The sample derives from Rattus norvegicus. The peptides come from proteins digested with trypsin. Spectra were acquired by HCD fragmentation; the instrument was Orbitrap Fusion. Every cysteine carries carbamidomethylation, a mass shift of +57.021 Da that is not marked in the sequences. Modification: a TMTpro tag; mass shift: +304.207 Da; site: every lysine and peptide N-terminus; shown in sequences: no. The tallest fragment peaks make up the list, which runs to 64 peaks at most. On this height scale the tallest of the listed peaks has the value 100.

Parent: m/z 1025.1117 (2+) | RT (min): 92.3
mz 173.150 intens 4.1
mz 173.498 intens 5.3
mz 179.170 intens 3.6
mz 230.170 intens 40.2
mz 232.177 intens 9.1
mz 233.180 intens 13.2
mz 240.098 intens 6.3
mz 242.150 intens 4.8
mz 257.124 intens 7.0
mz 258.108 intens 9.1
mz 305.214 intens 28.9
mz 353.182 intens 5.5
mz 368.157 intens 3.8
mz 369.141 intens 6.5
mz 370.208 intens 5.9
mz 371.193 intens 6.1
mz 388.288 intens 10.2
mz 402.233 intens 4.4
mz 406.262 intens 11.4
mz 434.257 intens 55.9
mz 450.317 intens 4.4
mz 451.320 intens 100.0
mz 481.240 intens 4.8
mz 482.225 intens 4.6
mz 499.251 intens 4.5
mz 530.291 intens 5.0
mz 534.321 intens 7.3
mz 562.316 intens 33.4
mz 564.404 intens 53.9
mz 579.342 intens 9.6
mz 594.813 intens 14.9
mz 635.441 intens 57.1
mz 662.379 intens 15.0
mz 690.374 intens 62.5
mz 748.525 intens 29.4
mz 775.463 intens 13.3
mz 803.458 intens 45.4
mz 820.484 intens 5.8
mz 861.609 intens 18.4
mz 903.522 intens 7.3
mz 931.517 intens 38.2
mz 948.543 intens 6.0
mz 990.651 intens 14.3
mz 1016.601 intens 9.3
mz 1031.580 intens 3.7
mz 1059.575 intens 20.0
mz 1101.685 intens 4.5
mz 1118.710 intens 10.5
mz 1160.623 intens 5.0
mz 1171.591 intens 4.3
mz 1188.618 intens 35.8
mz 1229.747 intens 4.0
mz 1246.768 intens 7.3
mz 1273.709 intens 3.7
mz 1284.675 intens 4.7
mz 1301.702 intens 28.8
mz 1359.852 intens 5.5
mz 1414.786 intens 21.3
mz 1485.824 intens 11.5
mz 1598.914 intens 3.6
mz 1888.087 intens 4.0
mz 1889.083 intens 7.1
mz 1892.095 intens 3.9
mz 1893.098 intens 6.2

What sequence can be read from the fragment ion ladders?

The precursor ion (m/z 1025.1117, charge 2+) has a neutral mass of 2048.209 Da.

In the y series, reading runs from the C-terminus and begins at water plus a proton (19.018):
y1 451.320: +432.302 = K(+304.21)
y2 564.404: +113.084 = L/I
y3 635.441: +71.037 = A
y4 748.525: +113.084 = L/I
y5 861.609: +113.084 = L/I
y6 990.651: +129.042 = E
y7 1118.710: +128.059 = Q
y8 1246.768: +128.058 = Q
y9 1359.852: +113.084 = L/I
From the final y ion to the whole peptide (MH+): 689.36 = an unread stretch

b ions in order from the N-terminus, measured from a proton (1.007):
b1 434.257: +433.250 = E with the terminal +304.21
b2 562.316: +128.059 = Q
b3 690.374: +128.058 = Q
b4 803.458: +113.084 = L/I
b5 931.517: +128.059 = Q
b6 1059.575: +128.058 = Q
b7 1188.618: +129.043 = E
b8 1301.702: +113.084 = L/I
b9 1414.786: +113.084 = L/I
b10 1485.824: +71.038 = A
b11 1598.914: +113.090 = L/I
Spacing between the final b ion and MH+ minus water: 432.29 = K(+304.21)

The matched peptide reads EQQLQQELLALK and has a calculated mass of 2048.213 Da. The mass differences alone cannot distinguish L from I.

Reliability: secure
Peak labels:
240.098 internal QE-H2O
242.150 internal QL
257.124 internal QQ
258.108 internal QE
305.214 tag ion
353.182 internal QEL-H2O
370.208 internal QQL
371.193 internal QEL
406.262 a(1)
434.257 b(1)
451.320 y(1)
499.251 internal LQQE
534.321 a(2)
562.316 b(2)
564.404 y(2)
635.441 y(3)
662.379 a(3)
690.374 b(3)
748.525 y(4)
775.463 a(4)
803.458 b(4)
861.609 y(5)
903.522 a(5)
931.517 b(5)
990.651 y(6)
1016.601 precursor-NH3²⁺
1031.580 a(6)
1059.575 b(6)
1101.685 y(7)-NH3
1118.710 y(7)
1160.623 a(7)
1171.591 b(7)-NH3
1188.618 b(7)
1229.747 y(8)-NH3
1246.768 y(8)
1273.709 a(8)
1284.675 b(8)-NH3
1301.702 b(8)
1359.852 y(9)
1414.786 b(9)
1485.824 b(10)
1598.914 b(11)